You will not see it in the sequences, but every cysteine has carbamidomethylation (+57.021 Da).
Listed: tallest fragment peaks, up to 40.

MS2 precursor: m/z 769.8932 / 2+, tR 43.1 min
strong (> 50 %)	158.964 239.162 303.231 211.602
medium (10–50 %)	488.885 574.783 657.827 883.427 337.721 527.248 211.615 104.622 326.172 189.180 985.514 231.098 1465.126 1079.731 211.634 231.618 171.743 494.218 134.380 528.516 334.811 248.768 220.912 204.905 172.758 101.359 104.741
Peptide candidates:
- ETLAQIAADVHDQK, 0.60
Peak assignments: b2 = 231.098, b3-H2O = 326.172, y4 = 527.248, y8 = 883.427

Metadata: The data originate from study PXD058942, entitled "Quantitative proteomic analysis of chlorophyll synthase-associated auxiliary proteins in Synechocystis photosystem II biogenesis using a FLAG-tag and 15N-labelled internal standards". The sample derives from Synechocystis sp. PCC 6803. The sample: strain: FLAG-ChlG/ΔchlG/ΔhliC; genotype: FLAG-tagged ChlG, chlG deletion, hliC knockout; material: thylakoid membranes; treatment: high light (300 µmol photons m-2 s-1); time: 2 h high light; medium: BG11; extract: anti-FLAG pulldown of FLAG-ChlG complexes. Proteolysis was carried out with trypsin. Data were collected on Q Exactive HF.